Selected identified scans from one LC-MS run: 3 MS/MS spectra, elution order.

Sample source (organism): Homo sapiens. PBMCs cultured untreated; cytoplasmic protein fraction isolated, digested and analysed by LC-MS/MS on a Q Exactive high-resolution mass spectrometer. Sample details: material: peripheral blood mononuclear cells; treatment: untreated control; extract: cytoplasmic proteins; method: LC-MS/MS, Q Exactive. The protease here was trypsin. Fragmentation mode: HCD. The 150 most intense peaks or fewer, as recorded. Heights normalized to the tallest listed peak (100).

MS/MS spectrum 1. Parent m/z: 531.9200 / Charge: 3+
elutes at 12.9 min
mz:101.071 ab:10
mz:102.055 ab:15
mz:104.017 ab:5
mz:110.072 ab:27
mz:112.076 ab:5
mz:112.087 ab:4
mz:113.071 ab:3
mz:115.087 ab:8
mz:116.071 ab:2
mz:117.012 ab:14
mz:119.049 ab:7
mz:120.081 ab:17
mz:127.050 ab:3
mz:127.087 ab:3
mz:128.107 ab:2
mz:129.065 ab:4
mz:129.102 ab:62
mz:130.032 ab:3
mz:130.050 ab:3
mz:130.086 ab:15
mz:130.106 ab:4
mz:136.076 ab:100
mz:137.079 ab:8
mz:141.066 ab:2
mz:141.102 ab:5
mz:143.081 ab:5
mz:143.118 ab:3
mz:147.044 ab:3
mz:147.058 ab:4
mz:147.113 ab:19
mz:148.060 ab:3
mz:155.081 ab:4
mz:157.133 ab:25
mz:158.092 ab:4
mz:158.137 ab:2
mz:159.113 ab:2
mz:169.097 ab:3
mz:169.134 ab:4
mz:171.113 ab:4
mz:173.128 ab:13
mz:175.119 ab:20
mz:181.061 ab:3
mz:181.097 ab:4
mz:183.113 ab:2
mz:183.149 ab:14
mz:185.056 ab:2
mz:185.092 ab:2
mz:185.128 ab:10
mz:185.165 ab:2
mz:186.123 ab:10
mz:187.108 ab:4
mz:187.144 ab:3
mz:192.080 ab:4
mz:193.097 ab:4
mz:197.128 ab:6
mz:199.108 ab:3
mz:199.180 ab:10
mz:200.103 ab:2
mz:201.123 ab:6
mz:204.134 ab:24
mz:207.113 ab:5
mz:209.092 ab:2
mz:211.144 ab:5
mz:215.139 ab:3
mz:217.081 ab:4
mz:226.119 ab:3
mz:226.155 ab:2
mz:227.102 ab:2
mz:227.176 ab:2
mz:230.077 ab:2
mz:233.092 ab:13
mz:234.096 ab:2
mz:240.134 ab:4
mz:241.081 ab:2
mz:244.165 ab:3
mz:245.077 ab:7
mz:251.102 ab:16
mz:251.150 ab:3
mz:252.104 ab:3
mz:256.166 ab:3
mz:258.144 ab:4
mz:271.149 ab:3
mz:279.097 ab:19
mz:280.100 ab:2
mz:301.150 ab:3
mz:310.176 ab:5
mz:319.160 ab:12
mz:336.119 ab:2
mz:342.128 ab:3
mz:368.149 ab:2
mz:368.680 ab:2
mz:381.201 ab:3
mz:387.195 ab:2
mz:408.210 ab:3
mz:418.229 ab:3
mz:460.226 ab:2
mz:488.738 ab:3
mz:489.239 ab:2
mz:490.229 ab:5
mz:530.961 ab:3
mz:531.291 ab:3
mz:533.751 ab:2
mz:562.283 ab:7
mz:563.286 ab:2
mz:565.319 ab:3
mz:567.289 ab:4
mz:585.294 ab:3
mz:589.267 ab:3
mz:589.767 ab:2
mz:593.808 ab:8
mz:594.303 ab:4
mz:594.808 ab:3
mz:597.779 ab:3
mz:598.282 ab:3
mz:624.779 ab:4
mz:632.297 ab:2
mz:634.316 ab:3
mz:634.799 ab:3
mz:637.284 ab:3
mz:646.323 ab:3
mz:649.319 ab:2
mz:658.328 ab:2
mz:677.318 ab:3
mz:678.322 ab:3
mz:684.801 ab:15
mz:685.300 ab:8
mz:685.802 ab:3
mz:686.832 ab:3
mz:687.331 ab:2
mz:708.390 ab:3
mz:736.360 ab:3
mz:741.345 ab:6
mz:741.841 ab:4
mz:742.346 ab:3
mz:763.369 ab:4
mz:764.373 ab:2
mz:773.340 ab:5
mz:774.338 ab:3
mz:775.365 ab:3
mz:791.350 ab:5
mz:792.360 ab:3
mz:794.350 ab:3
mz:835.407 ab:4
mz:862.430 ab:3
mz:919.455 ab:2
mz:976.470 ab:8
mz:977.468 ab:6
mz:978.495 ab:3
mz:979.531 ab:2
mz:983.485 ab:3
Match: YDEPLGKNDGSVN(+0.98)GK
Estimated probability: 0.99
Not ruled out: none in contention
Molecular formula: C67H104N18O27
Calculated mass: 1592.7318 Da
Explained intensity: 42%
Bonds covered: 10 of 14
Residues the ladder does not order: Y1-D2, P4-L5, N8-D9, G10-S11
Labelled peaks:
- imm Y, 136.076
- y1-H2O, 129.102
- y2, 204.134
- b2, 279.097
- y1, 147.113
- a2, 251.102
- imm E, 102.055
- y1-NH3, 130.086
- y3, 319.160
- y2-H2O, 186.123
- y12++, 593.808
- y10, 976.470
- imm Y isotope, 137.079
- y6, 562.283
- y10 isotope, 977.468
- y8, 791.350
- y8-H2O, 773.340
- y2-NH3, 187.108
- y12-NH3++, 585.294
- a2 isotope, 252.104
- y4, 418.229
- y8-H2O isotope, 774.338
- y3-H2O, 301.150
- internal-DEP, 342.128
- y10++, 488.738
- y8 isotope, 792.360
- y13-H2O++, 649.319
- y9++, 460.226
- y13++, 658.328
- b2 isotope, 280.100
- y6 isotope, 563.286
- y10++ isotope, 489.239
- y9, 919.455

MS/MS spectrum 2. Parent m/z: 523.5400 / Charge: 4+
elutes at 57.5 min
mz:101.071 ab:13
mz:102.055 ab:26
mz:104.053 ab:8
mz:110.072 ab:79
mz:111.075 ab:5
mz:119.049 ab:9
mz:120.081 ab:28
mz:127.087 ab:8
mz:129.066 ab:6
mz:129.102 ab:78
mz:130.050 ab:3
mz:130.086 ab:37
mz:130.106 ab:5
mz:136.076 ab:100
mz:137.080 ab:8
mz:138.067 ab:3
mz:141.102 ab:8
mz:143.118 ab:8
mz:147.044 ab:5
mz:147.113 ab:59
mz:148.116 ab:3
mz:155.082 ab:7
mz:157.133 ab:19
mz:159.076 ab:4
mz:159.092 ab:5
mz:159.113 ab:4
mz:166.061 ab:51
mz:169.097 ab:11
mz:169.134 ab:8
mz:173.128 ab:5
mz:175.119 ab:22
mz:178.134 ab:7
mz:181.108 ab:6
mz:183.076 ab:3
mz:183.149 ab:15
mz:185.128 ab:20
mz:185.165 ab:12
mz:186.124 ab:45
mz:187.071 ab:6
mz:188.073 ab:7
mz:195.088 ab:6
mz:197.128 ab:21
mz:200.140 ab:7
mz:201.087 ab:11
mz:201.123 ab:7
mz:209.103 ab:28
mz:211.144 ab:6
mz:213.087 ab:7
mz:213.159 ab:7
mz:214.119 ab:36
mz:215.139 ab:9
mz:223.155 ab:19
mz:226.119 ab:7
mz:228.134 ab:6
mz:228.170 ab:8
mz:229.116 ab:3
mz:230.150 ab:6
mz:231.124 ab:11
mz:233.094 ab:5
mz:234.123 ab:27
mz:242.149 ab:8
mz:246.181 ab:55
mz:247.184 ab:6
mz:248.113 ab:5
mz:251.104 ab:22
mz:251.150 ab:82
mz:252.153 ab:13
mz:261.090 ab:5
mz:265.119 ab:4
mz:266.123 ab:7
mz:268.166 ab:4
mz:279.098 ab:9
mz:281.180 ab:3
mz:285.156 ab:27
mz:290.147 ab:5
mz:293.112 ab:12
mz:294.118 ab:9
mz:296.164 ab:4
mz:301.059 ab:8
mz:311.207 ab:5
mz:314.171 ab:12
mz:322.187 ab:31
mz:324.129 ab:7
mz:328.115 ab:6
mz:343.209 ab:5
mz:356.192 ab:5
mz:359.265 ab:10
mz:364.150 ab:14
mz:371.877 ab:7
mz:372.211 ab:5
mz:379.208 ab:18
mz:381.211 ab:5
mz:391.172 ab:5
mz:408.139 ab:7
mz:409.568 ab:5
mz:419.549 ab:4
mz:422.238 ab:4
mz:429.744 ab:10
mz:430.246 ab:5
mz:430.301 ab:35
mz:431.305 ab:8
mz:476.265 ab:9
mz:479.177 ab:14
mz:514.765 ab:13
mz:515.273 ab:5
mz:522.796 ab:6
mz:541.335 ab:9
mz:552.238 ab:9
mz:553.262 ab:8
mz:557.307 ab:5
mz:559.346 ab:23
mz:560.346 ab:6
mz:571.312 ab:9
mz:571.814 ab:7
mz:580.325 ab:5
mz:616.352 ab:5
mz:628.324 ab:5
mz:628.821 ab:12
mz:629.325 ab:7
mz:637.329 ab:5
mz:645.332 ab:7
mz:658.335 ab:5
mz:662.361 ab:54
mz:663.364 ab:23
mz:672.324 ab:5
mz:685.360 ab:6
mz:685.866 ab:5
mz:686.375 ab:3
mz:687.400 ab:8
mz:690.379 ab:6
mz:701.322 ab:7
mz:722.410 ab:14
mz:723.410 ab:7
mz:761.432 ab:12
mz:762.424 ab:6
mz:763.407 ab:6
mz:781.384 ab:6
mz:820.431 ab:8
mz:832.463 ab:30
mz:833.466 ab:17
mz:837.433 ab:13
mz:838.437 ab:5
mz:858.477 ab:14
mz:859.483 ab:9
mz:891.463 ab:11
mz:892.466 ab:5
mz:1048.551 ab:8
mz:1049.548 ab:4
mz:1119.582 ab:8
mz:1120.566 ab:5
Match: IHAGPITKHGEIDYEAIVK
Estimated probability: 0.90
Not ruled out: none in contention
Molecular formula: C95H151N25O28
Calculated mass: 2090.1160 Da
Explained intensity: 45%
Bonds covered: 13 of 18
Residues the ladder does not order: I1-H2, I6-K8, H9-E11
Labelled peaks:
- imm Y, 136.076
- b2, 251.150
- imm H, 110.072
- y1-H2O, 129.102
- y1, 147.113
- y2, 246.181
- y1-NH3, 130.086
- y4, 430.301
- b3, 322.187
- imm E, 102.055
- y5, 559.346
- a2, 223.155
- b4, 379.208
- internal-DYEA, 479.177
- internal-YEA, 364.150
- y6, 722.410
- y7, 837.433
- b2 isotope, 252.153
- internal-EAI, 314.171
- y3, 359.265
- b11++, 571.312
- y5-H2O, 541.335
- b5, 476.265
- imm Y isotope, 137.080
- y2-H2O, 228.170
- y4 isotope, 431.305
- internal-DYE, 408.139
- internal-AGP, 226.119
- b11++ isotope, 571.814
- internal-HGE, 324.129
- internal-HAG, 266.123
- y6 isotope, 723.410
- y5 isotope, 560.346
- b13++, 685.360
- y2 isotope, 247.184
- imm H isotope, 111.075
- y1-H2O isotope, 130.106
- y11-H2O++, 628.324
- b13++ isotope, 685.866
- b11+++, 381.211
- y7 isotope, 838.437
- y11++, 637.329
- internal-GPI, 268.166
- y1 isotope, 148.116

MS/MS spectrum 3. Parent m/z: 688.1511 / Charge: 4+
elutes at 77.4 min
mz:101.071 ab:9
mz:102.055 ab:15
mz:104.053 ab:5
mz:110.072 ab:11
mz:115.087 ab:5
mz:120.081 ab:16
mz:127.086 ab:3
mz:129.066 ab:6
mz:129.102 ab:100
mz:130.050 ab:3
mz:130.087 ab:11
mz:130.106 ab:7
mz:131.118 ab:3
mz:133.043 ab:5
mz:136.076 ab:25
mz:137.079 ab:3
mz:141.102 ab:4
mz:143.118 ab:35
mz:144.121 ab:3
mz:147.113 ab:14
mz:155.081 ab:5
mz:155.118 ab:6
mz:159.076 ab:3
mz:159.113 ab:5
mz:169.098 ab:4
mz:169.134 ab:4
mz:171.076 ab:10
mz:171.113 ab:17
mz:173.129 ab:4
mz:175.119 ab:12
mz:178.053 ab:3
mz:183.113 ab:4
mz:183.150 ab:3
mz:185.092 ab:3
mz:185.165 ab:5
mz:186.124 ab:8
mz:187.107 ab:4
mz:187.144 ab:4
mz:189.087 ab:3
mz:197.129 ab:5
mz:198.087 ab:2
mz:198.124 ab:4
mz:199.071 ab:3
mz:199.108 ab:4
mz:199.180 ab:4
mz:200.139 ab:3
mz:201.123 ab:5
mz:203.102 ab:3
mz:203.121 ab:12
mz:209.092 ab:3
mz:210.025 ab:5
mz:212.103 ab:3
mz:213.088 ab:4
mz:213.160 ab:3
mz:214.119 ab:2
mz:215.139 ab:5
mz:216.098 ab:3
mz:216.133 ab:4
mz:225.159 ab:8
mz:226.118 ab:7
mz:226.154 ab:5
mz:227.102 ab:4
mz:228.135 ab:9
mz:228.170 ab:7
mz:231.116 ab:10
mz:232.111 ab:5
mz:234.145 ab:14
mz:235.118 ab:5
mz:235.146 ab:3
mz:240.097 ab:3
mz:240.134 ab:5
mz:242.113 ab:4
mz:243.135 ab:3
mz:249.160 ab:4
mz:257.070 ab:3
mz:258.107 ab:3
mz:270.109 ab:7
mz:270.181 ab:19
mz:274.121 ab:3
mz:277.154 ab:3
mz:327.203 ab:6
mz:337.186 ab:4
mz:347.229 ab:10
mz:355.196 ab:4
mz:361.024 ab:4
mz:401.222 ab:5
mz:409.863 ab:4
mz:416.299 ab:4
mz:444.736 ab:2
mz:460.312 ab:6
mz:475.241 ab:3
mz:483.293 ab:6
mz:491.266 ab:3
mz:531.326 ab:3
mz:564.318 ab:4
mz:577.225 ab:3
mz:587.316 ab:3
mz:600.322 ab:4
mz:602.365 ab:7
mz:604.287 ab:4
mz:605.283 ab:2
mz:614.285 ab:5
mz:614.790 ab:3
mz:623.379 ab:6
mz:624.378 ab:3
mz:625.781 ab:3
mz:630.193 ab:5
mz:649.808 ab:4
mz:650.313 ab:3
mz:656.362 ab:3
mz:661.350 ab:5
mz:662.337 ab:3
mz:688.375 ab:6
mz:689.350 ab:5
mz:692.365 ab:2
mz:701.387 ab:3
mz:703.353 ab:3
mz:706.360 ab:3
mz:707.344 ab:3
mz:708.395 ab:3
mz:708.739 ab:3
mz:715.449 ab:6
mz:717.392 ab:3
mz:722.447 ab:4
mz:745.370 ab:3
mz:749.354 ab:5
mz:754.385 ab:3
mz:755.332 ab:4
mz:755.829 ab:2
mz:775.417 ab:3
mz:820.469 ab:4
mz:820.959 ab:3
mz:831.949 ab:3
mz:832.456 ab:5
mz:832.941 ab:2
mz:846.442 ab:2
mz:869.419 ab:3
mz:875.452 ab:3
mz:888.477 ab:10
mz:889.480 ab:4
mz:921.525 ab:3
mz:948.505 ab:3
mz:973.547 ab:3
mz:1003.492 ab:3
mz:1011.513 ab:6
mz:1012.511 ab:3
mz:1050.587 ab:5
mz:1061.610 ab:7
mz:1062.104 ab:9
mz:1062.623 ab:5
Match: GLVMVKPGSIKPHQKVEAQVYILSK
Estimated probability: 0.99
Not ruled out: none in contention
Molecular formula: C126H213N33O33S
Calculated mass: 2748.5724 Da
Explained intensity: 42%
Bonds covered: 12 of 24
Residues the ladder does not order: G1-L2, V5-K6, P7-K11, P12-V16, E17-Q19
Labelled peaks:
- y1-H2O, 129.102
- a2, 143.118
- imm Y, 136.076
- b3, 270.181
- b2, 171.113
- imm E, 102.055
- y2, 234.145
- y1, 147.113
- y1-NH3, 130.087
- imm H, 110.072
- y3, 347.229
- y19++ isotope, 1062.104
- imm Q, 101.071
- y1-H2O isotope, 130.106
- y19++, 1061.610
- internal-PGSIK, 483.293
- y5, 623.379
- y4, 460.312
- b4, 401.222
- imm M, 104.053
- y9, 1050.587
- y2-H2O, 216.133
- y6, 722.447
- internal-PGS, 242.113
- y14++, 820.469
- internal-PGSI, 355.196
- a2 isotope, 144.121
- y2 isotope, 235.146
- imm Y isotope, 137.079
- y5 isotope, 624.378